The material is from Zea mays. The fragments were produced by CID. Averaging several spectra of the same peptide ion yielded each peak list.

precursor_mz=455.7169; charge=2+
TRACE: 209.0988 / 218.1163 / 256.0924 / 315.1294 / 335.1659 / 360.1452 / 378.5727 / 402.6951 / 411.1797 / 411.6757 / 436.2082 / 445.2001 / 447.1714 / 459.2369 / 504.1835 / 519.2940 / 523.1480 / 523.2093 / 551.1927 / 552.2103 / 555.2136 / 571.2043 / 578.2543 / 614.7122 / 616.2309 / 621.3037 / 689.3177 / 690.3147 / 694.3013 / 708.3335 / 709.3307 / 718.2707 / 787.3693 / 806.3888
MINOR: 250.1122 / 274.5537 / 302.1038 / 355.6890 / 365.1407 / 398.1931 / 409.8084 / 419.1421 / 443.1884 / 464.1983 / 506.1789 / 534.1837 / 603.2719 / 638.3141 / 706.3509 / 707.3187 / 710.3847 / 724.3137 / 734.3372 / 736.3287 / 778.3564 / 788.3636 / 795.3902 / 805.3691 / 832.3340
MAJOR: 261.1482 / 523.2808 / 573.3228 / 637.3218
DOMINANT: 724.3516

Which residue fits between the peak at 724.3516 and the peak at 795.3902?
With a residue mass of 71.0371, alanine (A) matches the gap of 71.0386.

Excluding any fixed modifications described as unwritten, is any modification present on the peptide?
No modifications to list.

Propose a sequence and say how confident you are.
DASNYVNK, 99%

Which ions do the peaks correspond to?
m/z 724.3516: y6
m/z 523.2808: y4
m/z 637.3218: y5
m/z 261.1482: y2
m/z 365.1407: internal SNY
m/z 706.3509: y6-H2O
m/z 638.3141: y5 iso1
m/z 707.3187: y6-NH3
m/z 795.3902: y7
m/z 534.1837: b5-NH3
m/z 778.3564: y7-NH3
m/z 398.1931: y7++
m/z 551.1927: b5
m/z 523.2093: a5
m/z 256.0924: b3-H2O
m/z 708.3335: y6-NH3 iso1

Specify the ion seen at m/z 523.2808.
What appears at m/z 523.2808 is y4, namely the last 4 residues (YVNK), charge 1+.

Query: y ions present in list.
y2, y4, y5, y6 and y7.